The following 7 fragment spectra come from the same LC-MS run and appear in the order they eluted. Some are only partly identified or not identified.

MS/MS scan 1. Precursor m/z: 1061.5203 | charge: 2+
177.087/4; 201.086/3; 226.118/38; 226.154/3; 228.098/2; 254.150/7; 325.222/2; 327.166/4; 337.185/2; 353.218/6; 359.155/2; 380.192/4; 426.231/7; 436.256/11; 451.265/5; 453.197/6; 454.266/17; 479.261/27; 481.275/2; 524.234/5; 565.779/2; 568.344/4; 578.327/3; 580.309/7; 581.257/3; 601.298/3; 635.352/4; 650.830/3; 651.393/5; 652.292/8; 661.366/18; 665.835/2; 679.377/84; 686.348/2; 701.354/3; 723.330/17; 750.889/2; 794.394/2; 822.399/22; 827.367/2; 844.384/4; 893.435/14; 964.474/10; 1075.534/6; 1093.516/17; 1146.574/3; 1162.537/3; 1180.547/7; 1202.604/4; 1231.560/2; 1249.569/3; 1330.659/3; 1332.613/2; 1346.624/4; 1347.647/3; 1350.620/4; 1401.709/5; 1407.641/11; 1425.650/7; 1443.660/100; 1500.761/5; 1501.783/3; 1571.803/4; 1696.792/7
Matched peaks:
177.09 y2
1249.57 y14
1346.62 y15
1443.66 y16
1696.79 y19
426.23 b4
580.31 b6
679.38 b7
1202.60 b12
1330.66 b14
1401.71 b15
1500.76 b16
1571.80 b17
1231.56 y14-H2O
1425.65 y16-H2O
661.37 b7-H2O
201.09 internal EA
226.12 internal PQ
254.15 internal PGV
327.17 internal TPQ
359.16 internal AAES
380.19 internal PQPG
453.20 internal PPEE
479.26 internal PQPGV
524.23 internal PPEEA
581.26 internal PPEEAG
Sequence: VTPQPGVPPEEAGAAVAAESSTG - confident

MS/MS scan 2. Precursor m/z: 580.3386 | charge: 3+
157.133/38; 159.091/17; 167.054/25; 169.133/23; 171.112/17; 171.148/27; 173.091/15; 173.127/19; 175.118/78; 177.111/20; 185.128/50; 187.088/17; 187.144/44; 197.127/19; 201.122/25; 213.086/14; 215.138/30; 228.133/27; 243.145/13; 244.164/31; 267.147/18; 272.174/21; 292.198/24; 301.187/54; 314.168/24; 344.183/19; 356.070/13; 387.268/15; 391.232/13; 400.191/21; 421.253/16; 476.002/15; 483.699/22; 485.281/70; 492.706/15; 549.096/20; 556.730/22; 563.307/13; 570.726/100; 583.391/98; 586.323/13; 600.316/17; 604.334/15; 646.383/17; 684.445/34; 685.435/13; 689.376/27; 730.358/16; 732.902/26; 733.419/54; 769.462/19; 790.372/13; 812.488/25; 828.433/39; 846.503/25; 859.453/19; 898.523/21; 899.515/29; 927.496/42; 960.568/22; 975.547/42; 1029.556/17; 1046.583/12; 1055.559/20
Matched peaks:
175.12 y1
387.27 y3
583.39 y5
292.20 y5^2
684.45 y6
812.49 y7
828.43 b8
927.50 b9
1055.56 b10
733.42 b14^2
Sequence: ADFLRAPGVQTPVIVR - leaning

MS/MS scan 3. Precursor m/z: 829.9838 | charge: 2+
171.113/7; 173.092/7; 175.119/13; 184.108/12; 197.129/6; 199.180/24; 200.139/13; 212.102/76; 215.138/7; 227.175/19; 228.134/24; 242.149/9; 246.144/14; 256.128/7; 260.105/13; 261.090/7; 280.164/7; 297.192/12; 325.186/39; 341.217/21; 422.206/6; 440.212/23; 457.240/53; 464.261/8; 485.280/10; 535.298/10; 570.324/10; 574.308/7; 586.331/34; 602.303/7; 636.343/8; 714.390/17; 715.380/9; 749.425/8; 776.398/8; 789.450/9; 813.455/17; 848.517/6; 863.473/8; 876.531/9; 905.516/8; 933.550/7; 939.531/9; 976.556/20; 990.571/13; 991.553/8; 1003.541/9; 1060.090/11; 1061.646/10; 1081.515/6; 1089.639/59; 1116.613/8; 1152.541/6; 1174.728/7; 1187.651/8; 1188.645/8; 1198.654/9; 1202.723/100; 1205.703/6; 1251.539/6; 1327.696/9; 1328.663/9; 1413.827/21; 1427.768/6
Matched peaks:
246.14 y2
457.24 y4
570.32 y5
227.18 b2
876.53 b9
933.55 b10
990.57 b11
1089.64 b12
1202.72 b13
1413.83 b15
228.13 y2-H2O
440.21 y4-NH3
1187.65 y12-H2O
1188.65 y12-NH3
199.18 a2
1061.65 a12
1174.73 a13
242.15 internal LAG
325.19 internal LPN
341.22 internal LAGV
Sequence: LLAGVTIAHGGVLPNIN - fairly confident

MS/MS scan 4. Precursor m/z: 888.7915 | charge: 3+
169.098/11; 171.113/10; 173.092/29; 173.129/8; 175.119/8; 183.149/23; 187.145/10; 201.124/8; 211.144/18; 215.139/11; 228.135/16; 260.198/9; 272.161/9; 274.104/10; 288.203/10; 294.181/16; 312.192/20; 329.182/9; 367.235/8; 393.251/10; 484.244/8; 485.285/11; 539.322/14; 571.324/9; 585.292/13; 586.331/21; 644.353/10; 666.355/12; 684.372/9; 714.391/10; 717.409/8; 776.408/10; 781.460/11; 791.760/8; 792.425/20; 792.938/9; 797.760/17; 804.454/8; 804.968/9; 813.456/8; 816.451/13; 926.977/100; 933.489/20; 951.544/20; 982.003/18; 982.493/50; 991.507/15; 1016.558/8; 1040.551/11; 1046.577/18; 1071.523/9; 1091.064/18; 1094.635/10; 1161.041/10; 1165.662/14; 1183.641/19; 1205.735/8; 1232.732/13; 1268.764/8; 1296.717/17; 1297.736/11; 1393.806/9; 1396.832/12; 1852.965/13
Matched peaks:
260.20 y2
717.41 y7
933.49 y9
1046.58 y10
1183.64 y11
1296.72 y12
792.43 y15^2
1852.97 y18
926.98 y18^2
1040.55 y20^2
1091.06 y21^2
797.76 y23^3
274.10 b3
484.24 b5
585.29 b6
982.00 y19-H2O^2
982.49 y19-NH3^2
666.36 b7-H2O
272.16 internal ASL
294.18 internal PLT-H2O
312.19 internal PLT
329.18 internal TVQ
539.32 internal PLTVQ
Sequence: SGEPLTVQPGDGMVLHLSQ(+0.98)ASLGELK - fairly confident

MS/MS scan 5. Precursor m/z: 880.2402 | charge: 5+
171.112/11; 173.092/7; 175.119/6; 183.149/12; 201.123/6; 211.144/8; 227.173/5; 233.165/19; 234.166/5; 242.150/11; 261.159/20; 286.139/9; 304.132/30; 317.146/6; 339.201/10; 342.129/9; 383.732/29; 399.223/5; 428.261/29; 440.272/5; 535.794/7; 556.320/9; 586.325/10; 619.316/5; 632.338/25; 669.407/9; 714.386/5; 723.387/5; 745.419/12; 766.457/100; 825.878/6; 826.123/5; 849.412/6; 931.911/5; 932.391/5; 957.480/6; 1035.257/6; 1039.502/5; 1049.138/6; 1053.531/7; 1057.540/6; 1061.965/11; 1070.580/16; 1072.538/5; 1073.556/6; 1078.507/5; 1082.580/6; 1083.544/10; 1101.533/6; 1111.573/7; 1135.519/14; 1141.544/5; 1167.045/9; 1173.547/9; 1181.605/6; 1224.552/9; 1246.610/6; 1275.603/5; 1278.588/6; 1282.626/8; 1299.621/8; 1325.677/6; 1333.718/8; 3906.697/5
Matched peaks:
175.12 y1
428.26 y4
556.32 y5
669.41 y6
766.46 y7
383.73 y7^2
440.27 y8^2
261.16 b2
849.41 b7
1061.97 b17^2
1224.55 b20^2
1135.52 b28^3
586.33 b5-NH3
233.17 a2
183.15 internal PL-CO
201.12 internal VT
211.14 internal PL
242.15 internal IQ
339.20 internal PLQ
342.13 internal PED
234.17 a2 isotope
Sequence: LFIQTMDPDHEDRFDFDPLDVTKTWPEDILPLQPVGR via the M+1 peak - fairly confident

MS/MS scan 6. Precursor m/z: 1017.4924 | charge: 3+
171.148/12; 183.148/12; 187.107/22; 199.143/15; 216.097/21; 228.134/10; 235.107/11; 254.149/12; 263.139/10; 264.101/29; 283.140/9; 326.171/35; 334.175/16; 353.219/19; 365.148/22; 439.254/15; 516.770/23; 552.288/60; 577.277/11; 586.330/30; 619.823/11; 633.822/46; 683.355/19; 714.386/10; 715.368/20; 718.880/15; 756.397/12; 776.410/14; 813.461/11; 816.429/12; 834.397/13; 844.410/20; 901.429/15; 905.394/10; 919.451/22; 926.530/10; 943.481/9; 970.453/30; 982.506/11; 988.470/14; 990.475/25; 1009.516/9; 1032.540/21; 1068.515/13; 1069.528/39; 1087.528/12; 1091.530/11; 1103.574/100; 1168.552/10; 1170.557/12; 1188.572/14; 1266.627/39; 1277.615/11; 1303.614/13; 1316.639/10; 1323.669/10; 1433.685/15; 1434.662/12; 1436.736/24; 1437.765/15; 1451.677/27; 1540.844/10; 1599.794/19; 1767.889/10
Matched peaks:
264.10 y2
365.15 y3
1451.68 y13
199.14 b2
756.40 b7
919.45 b8
1032.54 b9
516.77 b9^2
1103.57 b10
552.29 b10^2
1266.63 b11
633.82 b11^2
683.36 b12^2
1436.74 b13
718.88 b13^2
1599.79 b14
1434.66 y13-NH3
901.43 b8-H2O
171.15 a2
187.11 internal SV
216.10 internal TN
235.11 internal AY
263.14 internal YV
326.17 internal PLD
334.18 internal AYV
439.25 internal PLDL
715.37 internal PLDLFE
Sequence: VVGEKDQYIAYVAYPLDLFEEGSVTNM - fairly confident

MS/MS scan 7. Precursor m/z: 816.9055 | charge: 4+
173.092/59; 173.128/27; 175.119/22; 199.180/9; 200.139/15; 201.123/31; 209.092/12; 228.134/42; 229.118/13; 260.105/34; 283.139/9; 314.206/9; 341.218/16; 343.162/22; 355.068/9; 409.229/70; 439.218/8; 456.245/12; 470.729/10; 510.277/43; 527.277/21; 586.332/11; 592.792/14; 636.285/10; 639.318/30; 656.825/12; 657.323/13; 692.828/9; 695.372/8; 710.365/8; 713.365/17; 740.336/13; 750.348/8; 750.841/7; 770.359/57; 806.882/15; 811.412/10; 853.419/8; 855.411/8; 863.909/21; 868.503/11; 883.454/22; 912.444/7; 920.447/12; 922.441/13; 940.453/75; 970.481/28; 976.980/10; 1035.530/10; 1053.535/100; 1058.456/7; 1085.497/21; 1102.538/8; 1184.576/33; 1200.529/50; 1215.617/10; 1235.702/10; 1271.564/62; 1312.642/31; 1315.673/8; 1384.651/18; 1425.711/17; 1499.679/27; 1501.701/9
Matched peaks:
1184.58 y9
592.79 y9^2
1312.64 y10
656.83 y10^2
1425.71 y11
713.37 y11^2
228.13 b2
940.45 y15-H2O^2
200.14 a2
657.32 y10^2 isotope
Sequence: INSFEQFC(+57.02)INLTNEKLQQHFNQHVFK via the M+1 peak - doubtful or INSFEQ(+0.98)FC(+57.02)INLTNEKLQQHFNQHVFK - doubtful or INSFEQFC(+57.02)IN(+0.98)LTNEKLQQHFNQHVFK - doubtful or IN(+0.98)SFEQFC(+57.02)INLTNEKLQQHFNQHVFK - doubtful

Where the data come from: Species sampled: Nicotiana benthamiana. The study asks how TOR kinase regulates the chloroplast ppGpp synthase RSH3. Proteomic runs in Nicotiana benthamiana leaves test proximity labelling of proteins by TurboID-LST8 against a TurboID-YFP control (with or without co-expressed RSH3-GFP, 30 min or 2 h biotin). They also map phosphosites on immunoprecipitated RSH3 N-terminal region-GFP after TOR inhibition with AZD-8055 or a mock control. The sample: material: leaf; treatment: AZD-8055 (TOR inhibitor); dose: 10 µM. Proteolysis: trypsin. Acquisition: HCD on Q Exactive.